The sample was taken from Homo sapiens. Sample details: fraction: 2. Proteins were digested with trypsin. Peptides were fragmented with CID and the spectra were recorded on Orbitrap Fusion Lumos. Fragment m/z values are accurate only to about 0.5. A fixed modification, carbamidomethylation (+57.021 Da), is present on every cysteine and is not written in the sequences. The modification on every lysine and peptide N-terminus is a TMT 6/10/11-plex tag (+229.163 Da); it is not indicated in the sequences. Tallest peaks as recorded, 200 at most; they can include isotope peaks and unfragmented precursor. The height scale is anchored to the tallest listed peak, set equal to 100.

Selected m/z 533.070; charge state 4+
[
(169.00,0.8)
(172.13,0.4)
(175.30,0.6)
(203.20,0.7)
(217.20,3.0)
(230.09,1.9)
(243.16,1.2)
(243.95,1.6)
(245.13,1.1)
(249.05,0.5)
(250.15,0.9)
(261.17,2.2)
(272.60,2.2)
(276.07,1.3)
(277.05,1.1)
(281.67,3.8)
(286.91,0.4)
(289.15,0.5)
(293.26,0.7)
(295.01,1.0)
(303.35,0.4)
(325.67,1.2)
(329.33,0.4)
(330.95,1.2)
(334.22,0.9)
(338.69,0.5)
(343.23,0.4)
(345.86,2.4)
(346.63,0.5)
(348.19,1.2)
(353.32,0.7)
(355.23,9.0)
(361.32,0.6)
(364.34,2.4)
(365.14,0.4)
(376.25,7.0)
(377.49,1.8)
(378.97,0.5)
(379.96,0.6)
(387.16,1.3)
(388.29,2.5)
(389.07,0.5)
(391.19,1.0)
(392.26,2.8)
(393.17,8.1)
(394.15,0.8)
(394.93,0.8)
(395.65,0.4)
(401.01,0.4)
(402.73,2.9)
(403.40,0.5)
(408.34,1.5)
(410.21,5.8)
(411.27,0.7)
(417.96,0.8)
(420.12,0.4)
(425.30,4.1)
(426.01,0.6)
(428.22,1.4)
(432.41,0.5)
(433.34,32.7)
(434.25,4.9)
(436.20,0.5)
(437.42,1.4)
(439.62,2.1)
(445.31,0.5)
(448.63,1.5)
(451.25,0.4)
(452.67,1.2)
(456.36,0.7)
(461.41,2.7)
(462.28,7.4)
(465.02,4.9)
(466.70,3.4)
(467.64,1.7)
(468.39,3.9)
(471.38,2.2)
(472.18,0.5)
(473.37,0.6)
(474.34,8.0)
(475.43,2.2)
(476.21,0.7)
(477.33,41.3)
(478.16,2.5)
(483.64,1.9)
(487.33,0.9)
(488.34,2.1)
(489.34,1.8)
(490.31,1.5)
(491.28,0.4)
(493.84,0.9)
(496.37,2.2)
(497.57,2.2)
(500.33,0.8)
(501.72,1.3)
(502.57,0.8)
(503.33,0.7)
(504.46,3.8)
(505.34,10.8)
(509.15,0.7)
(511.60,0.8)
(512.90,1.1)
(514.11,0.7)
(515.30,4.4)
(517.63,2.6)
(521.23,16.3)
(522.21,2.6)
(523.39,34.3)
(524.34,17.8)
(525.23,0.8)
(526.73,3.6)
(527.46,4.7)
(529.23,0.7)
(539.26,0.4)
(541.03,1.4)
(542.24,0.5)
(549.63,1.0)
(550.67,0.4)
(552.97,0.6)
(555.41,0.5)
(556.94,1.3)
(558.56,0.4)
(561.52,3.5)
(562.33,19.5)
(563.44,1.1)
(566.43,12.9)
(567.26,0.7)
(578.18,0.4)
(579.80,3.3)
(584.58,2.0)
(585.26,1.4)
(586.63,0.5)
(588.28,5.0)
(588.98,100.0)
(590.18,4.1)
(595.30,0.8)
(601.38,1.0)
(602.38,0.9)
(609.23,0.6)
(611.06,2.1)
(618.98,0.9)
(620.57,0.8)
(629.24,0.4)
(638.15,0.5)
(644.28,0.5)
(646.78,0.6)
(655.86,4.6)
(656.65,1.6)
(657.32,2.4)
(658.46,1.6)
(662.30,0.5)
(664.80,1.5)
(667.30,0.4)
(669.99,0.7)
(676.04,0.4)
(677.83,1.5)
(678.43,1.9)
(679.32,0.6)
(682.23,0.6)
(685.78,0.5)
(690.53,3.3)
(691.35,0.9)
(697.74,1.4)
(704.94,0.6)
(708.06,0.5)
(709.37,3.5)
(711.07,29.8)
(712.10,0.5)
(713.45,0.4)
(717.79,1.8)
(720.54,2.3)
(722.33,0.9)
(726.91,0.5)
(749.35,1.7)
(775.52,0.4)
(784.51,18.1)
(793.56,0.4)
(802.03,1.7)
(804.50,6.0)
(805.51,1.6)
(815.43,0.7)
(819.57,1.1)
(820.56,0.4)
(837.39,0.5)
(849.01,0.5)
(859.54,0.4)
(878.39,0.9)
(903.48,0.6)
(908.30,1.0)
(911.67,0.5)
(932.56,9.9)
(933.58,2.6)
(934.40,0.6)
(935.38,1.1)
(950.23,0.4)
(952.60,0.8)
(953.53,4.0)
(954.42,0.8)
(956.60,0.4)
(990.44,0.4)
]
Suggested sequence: VVVYEKPFFEGK
Estimated confidence: 99%
Not ruled out: none in contention
Matched intensity: 44%
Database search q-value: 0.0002
Protein's organism: Homo sapiens
Peaks accounted for:
ion	m/z
y1	376.25
y2	433.34
y3	562.33
y4	709.37
y4^2	355.23
y6	953.53
y6^2	477.33
y8^2	720.54
b3	527.46
b4	690.53
b6^2	588.98
b8^2	711.07
b9^2	784.51
y2 M+1	434.25
y3 M+1	563.44
b4 M+1	691.35
y6 M+1	954.42